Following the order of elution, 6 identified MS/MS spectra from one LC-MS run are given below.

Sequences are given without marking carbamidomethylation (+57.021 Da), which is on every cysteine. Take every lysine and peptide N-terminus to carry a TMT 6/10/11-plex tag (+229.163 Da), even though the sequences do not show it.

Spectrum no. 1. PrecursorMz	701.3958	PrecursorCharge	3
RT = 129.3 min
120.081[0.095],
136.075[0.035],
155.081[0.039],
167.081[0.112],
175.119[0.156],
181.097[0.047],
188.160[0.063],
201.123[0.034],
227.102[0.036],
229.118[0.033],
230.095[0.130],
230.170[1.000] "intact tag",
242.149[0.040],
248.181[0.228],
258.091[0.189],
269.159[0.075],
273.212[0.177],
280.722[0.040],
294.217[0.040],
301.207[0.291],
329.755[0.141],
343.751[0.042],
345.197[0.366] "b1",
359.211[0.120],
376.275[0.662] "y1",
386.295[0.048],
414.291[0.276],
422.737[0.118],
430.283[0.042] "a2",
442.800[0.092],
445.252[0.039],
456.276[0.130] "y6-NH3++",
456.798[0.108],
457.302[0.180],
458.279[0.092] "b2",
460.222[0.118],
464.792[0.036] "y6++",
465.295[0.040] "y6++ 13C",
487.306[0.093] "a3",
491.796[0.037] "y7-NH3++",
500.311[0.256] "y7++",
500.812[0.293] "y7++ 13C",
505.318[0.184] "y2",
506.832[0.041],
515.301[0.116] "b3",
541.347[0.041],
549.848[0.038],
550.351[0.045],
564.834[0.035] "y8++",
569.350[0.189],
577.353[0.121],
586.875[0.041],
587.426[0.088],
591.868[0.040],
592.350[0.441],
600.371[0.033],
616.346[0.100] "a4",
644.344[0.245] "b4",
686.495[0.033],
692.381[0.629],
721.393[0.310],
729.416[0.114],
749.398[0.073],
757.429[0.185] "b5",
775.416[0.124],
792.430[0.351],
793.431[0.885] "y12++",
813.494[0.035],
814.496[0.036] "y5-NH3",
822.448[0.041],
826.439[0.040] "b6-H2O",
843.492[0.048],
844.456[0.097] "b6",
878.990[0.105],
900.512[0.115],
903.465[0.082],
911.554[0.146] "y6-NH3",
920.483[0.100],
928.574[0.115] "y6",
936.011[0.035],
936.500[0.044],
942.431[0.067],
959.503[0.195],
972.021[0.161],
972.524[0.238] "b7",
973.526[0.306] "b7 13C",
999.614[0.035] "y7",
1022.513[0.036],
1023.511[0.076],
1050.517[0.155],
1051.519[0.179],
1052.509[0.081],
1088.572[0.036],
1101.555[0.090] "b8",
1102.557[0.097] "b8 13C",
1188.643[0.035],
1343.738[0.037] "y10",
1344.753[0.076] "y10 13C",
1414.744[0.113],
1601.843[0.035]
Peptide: DLGELSQEAPGLREK selected as M+2 (98%)
Bond coverage: 11 of 14
Organism: Homo sapiens
Precursor neutral mass: 2101.166 Da (M+2 peak)

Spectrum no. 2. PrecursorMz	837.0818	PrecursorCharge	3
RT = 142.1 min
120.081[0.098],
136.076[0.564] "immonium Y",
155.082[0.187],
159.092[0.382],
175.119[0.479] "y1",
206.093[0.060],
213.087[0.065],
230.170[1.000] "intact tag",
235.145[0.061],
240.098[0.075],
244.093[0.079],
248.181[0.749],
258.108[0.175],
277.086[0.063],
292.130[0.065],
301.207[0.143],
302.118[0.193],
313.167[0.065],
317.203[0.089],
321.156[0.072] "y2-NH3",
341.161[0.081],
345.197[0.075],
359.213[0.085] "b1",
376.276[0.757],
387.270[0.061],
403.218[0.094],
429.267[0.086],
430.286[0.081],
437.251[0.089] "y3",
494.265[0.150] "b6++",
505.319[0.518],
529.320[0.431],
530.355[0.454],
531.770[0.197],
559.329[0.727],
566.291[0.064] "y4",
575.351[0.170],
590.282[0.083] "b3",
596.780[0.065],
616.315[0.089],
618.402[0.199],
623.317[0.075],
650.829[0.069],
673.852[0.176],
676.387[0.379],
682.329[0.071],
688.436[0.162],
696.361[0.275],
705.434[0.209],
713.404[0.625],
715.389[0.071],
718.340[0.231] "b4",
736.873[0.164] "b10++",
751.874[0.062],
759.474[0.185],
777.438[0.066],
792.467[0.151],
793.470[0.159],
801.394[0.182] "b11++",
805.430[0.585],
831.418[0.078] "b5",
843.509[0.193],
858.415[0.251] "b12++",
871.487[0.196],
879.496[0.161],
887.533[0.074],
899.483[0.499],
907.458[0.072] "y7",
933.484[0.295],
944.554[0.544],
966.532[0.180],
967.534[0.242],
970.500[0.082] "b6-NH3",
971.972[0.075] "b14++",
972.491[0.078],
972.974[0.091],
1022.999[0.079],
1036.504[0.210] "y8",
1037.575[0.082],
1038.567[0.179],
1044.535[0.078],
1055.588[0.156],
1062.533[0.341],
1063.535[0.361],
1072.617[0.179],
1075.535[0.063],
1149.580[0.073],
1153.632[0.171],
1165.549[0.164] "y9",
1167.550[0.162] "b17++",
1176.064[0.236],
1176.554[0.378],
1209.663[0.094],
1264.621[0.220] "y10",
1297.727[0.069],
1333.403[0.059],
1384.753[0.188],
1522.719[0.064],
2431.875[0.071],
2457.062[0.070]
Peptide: ECAQLRQEVEENLNEVYR selected as M+1 (99%)
Bond coverage: 13 of 17
Organism: Homo sapiens
Precursor neutral mass: 2508.224 Da (M+1 peak)

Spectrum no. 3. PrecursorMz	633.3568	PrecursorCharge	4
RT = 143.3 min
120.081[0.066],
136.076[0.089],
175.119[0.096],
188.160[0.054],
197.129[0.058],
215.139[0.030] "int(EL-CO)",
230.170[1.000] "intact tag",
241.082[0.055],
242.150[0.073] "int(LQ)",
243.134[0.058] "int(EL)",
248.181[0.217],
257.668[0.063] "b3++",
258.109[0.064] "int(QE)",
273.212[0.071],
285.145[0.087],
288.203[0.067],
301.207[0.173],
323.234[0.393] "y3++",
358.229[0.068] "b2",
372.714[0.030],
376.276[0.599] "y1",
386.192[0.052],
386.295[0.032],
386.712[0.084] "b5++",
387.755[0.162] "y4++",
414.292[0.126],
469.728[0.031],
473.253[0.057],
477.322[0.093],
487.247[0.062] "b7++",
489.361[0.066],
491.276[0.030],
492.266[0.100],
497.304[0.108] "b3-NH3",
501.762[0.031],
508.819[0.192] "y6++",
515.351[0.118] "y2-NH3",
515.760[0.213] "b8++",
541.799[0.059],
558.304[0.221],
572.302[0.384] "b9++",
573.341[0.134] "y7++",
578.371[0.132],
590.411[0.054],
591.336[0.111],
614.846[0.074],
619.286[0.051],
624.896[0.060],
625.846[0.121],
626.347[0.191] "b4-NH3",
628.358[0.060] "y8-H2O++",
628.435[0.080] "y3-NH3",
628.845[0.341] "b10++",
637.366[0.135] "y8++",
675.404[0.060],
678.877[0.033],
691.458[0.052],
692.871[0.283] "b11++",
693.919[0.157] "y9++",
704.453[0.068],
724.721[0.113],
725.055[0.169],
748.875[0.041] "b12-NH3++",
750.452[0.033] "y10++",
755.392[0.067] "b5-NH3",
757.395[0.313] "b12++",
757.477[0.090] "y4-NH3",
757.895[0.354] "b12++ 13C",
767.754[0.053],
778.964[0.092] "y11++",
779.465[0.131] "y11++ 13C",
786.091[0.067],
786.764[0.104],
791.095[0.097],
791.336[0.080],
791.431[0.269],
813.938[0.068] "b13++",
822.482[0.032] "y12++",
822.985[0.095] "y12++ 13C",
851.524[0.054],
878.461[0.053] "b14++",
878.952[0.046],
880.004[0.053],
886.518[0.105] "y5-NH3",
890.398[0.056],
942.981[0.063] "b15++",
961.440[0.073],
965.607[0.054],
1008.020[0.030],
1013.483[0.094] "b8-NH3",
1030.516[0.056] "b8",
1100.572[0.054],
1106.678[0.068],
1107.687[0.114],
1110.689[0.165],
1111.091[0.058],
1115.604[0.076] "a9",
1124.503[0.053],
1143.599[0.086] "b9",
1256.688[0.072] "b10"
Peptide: GAREENSGLLQELEELRK selected as M+1 (99%)
Bond coverage: 14 of 17
Organism: Homo sapiens
Precursor neutral mass: 2529.398 Da (M+1 peak)

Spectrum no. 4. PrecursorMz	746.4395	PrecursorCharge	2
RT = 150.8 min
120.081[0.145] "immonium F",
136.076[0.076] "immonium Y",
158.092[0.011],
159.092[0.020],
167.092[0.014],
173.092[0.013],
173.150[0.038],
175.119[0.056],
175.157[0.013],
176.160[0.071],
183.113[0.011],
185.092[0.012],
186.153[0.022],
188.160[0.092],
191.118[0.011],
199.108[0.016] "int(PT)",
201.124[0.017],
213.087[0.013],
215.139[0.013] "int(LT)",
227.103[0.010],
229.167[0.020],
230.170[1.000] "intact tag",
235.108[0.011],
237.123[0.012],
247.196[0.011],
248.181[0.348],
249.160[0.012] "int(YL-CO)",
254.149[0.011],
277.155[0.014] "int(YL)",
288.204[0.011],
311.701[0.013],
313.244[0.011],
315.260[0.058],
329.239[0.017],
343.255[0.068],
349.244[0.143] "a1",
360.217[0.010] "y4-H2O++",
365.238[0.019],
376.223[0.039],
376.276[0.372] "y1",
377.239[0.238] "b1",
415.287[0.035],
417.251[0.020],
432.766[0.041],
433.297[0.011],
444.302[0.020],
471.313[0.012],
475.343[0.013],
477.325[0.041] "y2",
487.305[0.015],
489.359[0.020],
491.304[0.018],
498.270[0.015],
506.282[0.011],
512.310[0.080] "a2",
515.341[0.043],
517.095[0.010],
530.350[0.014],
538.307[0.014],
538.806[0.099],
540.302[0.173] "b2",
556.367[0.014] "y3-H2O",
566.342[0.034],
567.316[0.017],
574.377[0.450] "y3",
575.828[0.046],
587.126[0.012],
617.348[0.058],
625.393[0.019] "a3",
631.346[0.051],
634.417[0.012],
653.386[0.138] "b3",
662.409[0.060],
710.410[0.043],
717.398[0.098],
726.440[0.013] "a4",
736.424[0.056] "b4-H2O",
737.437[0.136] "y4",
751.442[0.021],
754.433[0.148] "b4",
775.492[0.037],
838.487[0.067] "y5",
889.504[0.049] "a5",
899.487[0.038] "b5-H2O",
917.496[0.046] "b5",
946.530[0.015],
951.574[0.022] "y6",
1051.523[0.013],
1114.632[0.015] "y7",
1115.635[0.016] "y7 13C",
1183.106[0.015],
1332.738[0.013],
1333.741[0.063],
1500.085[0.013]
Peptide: FYLTYPTK selected as M+1 (99%)
Bond coverage: 7 of 7
Organism: Homo sapiens
Precursor neutral mass: 1490.864 Da (M+1 peak)

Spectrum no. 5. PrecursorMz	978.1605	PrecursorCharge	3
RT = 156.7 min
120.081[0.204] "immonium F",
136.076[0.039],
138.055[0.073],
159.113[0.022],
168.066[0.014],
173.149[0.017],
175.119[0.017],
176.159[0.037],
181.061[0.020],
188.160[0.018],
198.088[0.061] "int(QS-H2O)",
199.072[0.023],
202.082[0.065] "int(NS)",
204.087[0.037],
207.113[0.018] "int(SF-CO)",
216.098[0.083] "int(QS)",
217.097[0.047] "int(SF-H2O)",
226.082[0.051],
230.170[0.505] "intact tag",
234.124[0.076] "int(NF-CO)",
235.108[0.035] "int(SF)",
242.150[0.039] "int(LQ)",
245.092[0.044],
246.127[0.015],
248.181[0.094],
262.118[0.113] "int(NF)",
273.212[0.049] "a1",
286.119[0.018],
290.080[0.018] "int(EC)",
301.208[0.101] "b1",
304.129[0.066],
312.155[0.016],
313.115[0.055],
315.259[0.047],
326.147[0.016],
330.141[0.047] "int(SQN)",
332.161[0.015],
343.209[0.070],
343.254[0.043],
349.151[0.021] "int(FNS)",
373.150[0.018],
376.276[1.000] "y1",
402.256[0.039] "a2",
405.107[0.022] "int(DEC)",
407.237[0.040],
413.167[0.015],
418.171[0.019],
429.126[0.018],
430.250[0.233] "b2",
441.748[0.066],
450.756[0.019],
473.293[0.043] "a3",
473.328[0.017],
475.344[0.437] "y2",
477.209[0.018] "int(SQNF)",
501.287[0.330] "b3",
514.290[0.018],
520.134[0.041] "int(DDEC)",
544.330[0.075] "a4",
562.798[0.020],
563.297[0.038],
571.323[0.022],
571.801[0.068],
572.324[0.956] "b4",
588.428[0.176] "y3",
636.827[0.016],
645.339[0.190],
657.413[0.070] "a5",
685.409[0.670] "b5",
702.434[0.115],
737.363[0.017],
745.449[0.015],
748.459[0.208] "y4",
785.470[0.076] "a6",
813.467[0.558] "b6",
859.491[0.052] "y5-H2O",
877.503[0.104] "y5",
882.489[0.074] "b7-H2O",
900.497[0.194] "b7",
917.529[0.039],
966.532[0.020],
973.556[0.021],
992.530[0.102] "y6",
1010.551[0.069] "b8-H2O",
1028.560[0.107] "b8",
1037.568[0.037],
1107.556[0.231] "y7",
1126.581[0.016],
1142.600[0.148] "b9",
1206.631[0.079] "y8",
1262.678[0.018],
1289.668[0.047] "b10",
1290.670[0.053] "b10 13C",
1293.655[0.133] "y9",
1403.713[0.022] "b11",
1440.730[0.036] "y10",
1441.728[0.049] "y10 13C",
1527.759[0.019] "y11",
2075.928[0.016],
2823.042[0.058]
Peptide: AEAALQSQNFNSFSVDDECLVK selected as M+2 (99%)
Bond coverage: 21 of 21
Organism: Homo sapiens
Precursor neutral mass: 2931.460 Da (M+2 peak)

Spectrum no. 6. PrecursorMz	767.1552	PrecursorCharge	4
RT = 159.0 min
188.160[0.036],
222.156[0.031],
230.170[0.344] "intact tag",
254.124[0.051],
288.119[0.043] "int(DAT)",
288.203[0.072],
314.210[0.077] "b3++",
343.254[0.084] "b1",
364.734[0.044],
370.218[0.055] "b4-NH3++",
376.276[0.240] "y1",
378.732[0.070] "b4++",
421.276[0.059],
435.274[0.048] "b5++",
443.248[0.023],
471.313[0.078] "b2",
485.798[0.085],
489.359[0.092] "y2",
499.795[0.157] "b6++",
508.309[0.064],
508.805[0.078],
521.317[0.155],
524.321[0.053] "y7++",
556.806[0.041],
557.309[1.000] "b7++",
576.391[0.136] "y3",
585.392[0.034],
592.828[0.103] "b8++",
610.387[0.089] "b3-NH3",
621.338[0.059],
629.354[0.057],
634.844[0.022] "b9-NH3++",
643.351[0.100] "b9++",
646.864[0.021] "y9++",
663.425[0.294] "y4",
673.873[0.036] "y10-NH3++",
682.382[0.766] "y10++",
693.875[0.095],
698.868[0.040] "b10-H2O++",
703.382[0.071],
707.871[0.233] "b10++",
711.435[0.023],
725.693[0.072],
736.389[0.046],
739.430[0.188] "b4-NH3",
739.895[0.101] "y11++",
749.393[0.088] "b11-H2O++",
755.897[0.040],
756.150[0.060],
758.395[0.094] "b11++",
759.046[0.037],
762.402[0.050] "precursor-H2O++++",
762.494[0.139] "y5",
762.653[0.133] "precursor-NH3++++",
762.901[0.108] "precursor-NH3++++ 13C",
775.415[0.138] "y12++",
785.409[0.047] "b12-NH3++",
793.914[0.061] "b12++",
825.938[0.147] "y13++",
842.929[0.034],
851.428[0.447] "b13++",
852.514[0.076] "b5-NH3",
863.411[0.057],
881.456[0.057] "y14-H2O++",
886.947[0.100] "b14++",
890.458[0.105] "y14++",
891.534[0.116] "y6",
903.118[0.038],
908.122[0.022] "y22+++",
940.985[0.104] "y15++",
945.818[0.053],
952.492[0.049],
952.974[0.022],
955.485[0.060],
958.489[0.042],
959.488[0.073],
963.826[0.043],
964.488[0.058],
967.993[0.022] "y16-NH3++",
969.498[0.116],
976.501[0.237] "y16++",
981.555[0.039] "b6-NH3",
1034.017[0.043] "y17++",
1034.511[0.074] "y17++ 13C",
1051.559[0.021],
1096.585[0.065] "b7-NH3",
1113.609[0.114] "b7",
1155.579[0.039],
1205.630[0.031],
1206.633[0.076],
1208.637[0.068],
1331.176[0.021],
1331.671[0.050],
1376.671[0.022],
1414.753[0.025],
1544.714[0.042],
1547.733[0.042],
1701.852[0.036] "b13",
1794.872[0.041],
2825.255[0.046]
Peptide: LQRELEDATETADAMNREVSSLK selected as M+1 (99%)
Bond coverage: 21 of 22
Organism: Homo sapiens
Precursor neutral mass: 3064.592 Da (M+1 peak)

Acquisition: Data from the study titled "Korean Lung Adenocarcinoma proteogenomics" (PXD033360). Taxonomy: Homo sapiens. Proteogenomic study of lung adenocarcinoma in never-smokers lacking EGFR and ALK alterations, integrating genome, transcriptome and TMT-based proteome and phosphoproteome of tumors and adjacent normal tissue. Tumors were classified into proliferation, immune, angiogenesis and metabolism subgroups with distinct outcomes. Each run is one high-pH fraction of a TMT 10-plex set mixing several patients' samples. Sample conditions: material: lung tissue; clinical group: never-smoker lung adenocarcinoma without EGFR or ALK alteration; extract: tryptic peptides, high-pH reversed-phase fraction, global proteome; fraction: 6. The digesting enzyme was trypsin. Note that the data were acquired on Q Exactive with HCD fragmentation.